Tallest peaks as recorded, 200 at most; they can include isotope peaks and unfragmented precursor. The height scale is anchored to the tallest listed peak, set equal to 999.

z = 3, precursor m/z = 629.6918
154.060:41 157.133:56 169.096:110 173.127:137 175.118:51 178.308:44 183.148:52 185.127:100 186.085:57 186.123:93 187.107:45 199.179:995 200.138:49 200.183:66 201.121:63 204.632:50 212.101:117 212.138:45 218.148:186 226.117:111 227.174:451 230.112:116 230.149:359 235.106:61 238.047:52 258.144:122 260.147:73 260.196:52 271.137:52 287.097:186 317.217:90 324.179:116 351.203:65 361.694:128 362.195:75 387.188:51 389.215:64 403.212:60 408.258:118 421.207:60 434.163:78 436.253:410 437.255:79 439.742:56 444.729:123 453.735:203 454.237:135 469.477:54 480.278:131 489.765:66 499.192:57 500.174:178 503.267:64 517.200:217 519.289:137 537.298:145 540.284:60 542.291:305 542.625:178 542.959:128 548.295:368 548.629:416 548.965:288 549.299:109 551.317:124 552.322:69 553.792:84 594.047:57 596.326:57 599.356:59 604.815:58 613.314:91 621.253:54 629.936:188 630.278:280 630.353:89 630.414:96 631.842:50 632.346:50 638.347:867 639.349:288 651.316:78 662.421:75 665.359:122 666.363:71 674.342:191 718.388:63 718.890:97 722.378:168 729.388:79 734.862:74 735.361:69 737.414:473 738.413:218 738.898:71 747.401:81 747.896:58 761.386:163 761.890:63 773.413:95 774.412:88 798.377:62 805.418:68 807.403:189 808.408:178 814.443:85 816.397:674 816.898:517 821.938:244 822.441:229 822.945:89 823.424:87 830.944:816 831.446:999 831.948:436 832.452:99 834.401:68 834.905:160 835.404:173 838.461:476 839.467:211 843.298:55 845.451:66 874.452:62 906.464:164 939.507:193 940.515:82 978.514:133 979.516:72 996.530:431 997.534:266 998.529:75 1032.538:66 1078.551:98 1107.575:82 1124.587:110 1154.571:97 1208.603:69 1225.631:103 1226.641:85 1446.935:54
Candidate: LIPAGPITQGTTVSAYVAK
Chance of being right: 0.99
Calculated monoisotopic mass: 1886.0513 Da
Mass error: +1.2 ppm
Explained intensity: 49%
Backbone bonds with an ion: 13 of 18
Protein: cAMP and cAMP-inhibited cGMP 3',5'-cyclic phosphodiesterase 10A (PDE10A, Q9Y233)
Position in protein: 415-433
Protein's organism: Homo sapiens
Order not fixed by the main ion series: P3-G5, P6-I7, A18-K19
Identified fragments: [(199.179, "a2"), (200.138, "y2-H2O"), (200.183, "a2 iso1"), (201.121, "y2-NH3"), (218.148, "y2"), (226.117, "int. PAG"), (227.174, "b2"), (258.144, "int. VSA"), (317.217, "y3"), (421.207, "int. VSAY"), (436.253, "int. PAGPI"), (437.255, "int. PAGPI iso1"), (480.278, "y4"), (489.765, "y10-H2O^2"), (537.298, "int. PAGPIT"), (551.317, "y5"), (552.322, "y5 iso1"), (553.792, "y11-H2O^2"), (613.314, "y12^2"), (638.347, "y6"), (639.349, "y6 iso1"), (662.421, "b7"), (718.388, "y14^2"), (718.890, "y14^2 iso1"), (737.414, "y7"), (738.413, "y7 iso1"), (773.413, "y16-H2O^2"), (821.938, "y17-H2O^2"), (822.441, "y17-H2O^2 iso1"), (822.945, "y17-H2O^2 iso2"), (830.944, "y17^2"), (831.446, "y17^2 iso1"), (831.948, "y17^2 iso2"), (832.452, "y17^2 iso3"), (838.461, "y8"), (839.467, "y8 iso1"), (939.507, "y9"), (940.515, "y9 iso1"), (978.514, "y10-H2O"), (979.516, "y10-H2O iso1"), (996.530, "y10"), (997.534, "y10 iso1"), (998.529, "y10 iso2"), (1124.587, "y11"), (1208.603, "y12-NH3"), (1225.631, "y12"), (1226.641, "y12 iso1")]

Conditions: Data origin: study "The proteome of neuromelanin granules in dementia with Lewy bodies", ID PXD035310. Sample species: Homo sapiens. Digestion was done with trypsin. Setup: Orbitrap Fusion Lumos, HCD.